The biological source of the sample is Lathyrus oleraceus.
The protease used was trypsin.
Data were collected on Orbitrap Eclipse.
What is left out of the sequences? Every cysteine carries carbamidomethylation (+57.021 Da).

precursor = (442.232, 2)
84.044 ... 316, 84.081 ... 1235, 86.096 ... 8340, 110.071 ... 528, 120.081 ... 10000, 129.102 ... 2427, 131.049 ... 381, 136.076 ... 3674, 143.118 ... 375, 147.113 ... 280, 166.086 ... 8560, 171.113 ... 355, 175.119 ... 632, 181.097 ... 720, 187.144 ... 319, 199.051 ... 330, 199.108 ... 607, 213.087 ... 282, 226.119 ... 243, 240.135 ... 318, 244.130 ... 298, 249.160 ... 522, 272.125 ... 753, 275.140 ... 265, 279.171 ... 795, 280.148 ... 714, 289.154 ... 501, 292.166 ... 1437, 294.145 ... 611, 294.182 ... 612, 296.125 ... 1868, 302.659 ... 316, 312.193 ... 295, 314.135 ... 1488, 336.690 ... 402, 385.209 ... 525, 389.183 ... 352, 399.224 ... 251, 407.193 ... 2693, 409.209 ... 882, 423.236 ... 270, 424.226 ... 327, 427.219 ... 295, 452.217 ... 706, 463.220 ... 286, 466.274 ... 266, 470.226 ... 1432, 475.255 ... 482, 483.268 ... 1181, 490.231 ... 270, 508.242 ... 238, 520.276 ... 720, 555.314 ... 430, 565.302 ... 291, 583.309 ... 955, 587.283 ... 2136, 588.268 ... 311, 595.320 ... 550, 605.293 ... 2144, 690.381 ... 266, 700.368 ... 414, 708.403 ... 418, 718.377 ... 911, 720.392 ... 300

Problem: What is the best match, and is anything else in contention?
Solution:
1. YKDPTIF 99%

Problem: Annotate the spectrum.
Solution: 120.08 -> imm(F), 166.09 -> y1, 86.10 -> imm(L/I), 136.08 -> imm(Y), 407.19 -> b3, 605.29 -> b5, 587.28 -> b5-H2O, 296.13 -> internal DPT-H2O, 314.14 -> internal DPT, 292.17 -> b2, 84.08 -> imm(K-NH3), 718.38 -> b6, 279.17 -> y2, 181.10 -> internal PT-H2O, 294.18 -> internal PTI-H2O, 294.15 -> b5-H2O²⁺, 199.11 -> internal PT, 700.37 -> b6-H2O, 171.11 -> internal PT-CO, 389.18 -> b3-H2O, 588.27 -> b5-NH3, 720.39 -> y6, 244.13 -> internal KD, 312.19 -> internal PTI, 427.22 -> internal DPTI, 213.09 -> internal DP, 690.38 -> a6, 275.14 -> b2-NH3

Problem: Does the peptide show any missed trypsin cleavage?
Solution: 1: after K2.